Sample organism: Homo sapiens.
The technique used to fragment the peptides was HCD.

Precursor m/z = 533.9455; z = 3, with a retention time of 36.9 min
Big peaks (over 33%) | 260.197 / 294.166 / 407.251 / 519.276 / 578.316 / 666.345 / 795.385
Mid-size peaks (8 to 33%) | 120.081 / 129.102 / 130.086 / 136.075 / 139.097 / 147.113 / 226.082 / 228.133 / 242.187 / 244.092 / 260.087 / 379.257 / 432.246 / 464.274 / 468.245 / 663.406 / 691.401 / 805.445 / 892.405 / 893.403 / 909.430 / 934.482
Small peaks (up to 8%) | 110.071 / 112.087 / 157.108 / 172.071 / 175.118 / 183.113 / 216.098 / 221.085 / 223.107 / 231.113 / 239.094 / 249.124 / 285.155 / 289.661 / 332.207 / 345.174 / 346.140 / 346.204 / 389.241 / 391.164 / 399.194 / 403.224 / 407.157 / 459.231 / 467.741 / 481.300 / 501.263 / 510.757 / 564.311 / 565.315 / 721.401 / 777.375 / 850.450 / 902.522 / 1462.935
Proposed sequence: RHIGNLNEFSGDLK - confident, 99%
Precursor error: -1.1 ppm
Explained intensity: 90%
Source protein: Transferrin receptor protein 2 (TFR2, Q9UP52)
Organism: Homo sapiens
Observed mass: 1598.815 Da
Peak annotations: 110.071 [immonium H] | 112.087 [immonium R-NH3] | 120.081 [immonium F] | 129.102 [y1-H2O] | 130.086 [y1-NH3] | 147.113 [y1] | 172.071 [internal-GN] | 216.098 [internal-NE-CO] | 226.082 [internal-NE-H2O] | 228.133 [internal-NL] | 242.187 [y2-H2O] | 244.092 [internal-NE] | 260.087 [internal-SGD] | 260.197 [y2] | 285.155 [internal-IGN] | 289.661 [b5 2+] | 294.166 [b2] | 346.204 [b6 2+] | 379.257 [a3] | 389.241 [b3-H2O] | 391.164 [internal-NEF] | 403.224 [b7 2+] | 407.157 [internal-FSGD] | 407.251 [b3] | 432.246 [y4] | 459.231 [b8-NH3 2+] | 464.274 [b4] | 467.741 [b8 2+] | 501.263 [y5-H2O] | 519.276 [y5] | 578.316 [b5] | 663.406 [a6] | 666.345 [y6] | 691.401 [b6] | 777.375 [y7-H2O] | 795.385 [y7] | 805.445 [b7] | 892.405 [y8-NH3] | 909.430 [y8] | 934.482 [b8]